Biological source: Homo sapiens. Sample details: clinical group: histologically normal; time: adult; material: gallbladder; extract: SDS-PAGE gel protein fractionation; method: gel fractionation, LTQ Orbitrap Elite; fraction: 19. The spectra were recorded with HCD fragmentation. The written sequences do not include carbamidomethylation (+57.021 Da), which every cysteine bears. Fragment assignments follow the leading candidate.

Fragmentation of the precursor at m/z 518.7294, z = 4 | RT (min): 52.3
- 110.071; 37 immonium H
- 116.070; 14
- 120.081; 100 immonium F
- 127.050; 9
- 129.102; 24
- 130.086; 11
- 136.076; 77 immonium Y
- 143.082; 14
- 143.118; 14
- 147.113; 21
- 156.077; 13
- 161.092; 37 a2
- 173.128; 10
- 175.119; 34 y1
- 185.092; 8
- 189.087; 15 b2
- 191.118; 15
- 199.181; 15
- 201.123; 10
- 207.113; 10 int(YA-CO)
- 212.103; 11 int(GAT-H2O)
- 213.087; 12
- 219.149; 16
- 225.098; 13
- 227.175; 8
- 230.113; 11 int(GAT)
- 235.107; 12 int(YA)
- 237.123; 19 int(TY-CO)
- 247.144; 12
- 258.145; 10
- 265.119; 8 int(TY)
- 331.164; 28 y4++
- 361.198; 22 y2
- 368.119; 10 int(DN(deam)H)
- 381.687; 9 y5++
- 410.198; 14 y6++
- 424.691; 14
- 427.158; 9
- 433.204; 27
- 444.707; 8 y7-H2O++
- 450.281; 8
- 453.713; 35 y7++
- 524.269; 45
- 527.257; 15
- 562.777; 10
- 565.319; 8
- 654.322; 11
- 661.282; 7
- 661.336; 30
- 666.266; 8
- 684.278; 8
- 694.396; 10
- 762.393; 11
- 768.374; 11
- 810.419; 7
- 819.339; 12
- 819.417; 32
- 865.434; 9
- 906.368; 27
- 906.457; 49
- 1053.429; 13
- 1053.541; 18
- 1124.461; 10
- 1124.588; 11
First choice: TSDN(deam)HGATYAFSGTHYWR
P(correct): 0.85
Runners-up: TSDNHGATYAFSGTHYWR as its M+1 isotope 0.10
Either deamidation, or the instrument picked a heavier isotope.
PTMs: deamidation on N4
Elemental formula: C92H122N26O30
Theoretical neutral mass: 2070.8820 Da
Error: +3.1 ppm
Matched intensity: 43%
Protein match: Hemopexin (HPX, P02790)
Residues: 267-284
Organism: Homo sapiens
Observed mass: 2070.888 Da